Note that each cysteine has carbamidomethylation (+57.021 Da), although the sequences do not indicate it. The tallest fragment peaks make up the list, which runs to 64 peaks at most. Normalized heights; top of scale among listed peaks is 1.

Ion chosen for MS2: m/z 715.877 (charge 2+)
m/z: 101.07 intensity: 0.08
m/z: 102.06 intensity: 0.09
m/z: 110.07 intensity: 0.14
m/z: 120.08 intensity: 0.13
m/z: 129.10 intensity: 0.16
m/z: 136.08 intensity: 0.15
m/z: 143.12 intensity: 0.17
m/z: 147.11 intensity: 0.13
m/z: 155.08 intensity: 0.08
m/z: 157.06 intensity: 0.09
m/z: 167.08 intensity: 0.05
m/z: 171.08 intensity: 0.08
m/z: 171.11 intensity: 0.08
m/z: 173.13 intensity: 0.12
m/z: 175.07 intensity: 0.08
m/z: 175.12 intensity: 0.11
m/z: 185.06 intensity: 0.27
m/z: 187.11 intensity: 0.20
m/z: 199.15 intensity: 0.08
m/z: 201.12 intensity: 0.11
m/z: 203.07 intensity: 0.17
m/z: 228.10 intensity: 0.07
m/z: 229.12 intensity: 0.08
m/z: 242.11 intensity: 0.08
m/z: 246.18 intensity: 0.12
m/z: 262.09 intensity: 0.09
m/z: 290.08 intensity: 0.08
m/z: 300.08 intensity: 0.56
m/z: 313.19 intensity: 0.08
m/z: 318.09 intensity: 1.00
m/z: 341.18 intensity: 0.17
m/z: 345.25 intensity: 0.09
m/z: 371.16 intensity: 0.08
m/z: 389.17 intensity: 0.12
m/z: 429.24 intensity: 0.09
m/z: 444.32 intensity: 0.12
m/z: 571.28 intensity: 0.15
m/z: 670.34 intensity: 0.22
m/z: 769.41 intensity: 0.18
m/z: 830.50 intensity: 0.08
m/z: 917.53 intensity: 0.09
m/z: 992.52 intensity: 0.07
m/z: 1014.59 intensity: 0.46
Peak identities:
* 102.06 = immonium E
* 129.10 = y1-H2O+
* 147.11 = y1+
* 173.13 = int(VT-CO)
* 175.07 = a2+
* 185.06 = b2-H2O+
* 199.15 = int(VV)
* 201.12 = int(VT)
* 203.07 = b2+
* 229.12 = int(EV)
* 242.11 = int(PSG)
* 246.18 = y2+
* 300.08 = b3-H2O+
* 318.09 = b3+
* 341.18 = int(VPSG)
* 345.25 = y3+
* 429.24 = int(VTEV)
* 444.32 = y4+
* 571.28 = int(PSGVTE)
* 830.50 = y8+
* 917.53 = y9+
* 1014.59 = y10+
Match: DSDVPSGVTEVVVK
Match confidence: 99%
Chemical formula: C61H103N15O24 | Cleavages seen: 9 of 13 | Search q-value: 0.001 | Protein: Clusterin (CLU, P10909) | Protein positions: 395-408 | Observed mass: 1429.739 Da | Cleavage: one end was not made by the enzyme

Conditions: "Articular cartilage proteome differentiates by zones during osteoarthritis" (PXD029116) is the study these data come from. The sample was sourced from Homo sapiens. Experimental condition: material: articular cartilage; extract: deep zone. Digest: trypsin. The instrument was Q Exactive.